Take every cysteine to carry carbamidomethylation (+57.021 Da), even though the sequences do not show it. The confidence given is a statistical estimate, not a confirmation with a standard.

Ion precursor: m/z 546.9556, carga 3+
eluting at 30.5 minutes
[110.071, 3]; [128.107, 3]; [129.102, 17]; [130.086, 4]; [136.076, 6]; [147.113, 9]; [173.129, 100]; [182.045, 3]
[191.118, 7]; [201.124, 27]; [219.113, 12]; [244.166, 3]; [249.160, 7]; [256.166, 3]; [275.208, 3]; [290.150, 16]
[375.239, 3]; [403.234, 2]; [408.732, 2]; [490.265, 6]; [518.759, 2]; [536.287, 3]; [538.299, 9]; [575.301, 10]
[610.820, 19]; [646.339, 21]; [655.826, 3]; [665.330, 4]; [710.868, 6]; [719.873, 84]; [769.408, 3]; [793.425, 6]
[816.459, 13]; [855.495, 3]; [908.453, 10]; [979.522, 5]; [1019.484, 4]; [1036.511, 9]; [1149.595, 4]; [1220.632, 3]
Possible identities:
1. TVFAALQDKECTKK: high, 99%
Formula: C71H119N19O23S
Error: +0.2 ppm
Intensity explained: 86%
Bond coverage: 12 of 13
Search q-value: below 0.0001
Protein match: 50S ribosomal protein L17 (SMUL_2677, A0AA86AQN1)
Stretches of unproven order: C11-T12
Peak annotations: 129.102 -> y1-H2O+, 130.086 -> y1-NH3+, 147.113 -> y1+, 173.129 -> a2+, 191.118 -> internal-FA-CO, 201.124 -> b2+, 219.113 -> internal-FA, 256.166 -> internal-AAL, 275.208 -> y2+, 290.150 -> internal-FAA, 403.234 -> internal-FAAL, 490.265 -> b5+, 518.759 -> y8++, 536.287 -> y4+, 575.301 -> y9++, 610.820 -> y10++, 646.339 -> y11++, 665.330 -> y5+, 710.868 -> y12-H2O++, 719.873 -> y12++, 769.408 -> y13++, 793.425 -> y6+, 908.453 -> y7+, 1019.484 -> y8-NH3+, 1036.511 -> y8+, 1149.595 -> y9+, 1220.632 -> y10+

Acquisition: Organisms in this study: Sulfurospirillum multivorans and Sulfurospirillum cavolei NBRC 109482. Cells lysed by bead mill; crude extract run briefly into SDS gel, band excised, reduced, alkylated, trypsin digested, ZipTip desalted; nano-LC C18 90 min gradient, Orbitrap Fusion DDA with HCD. Conditions of this sample: material: cells; extract: crude extract, short SDS gel cleanup. Proteins were cut into peptides with trypsin. The spectra come from Orbitrap Fusion, and fragmentation was by HCD.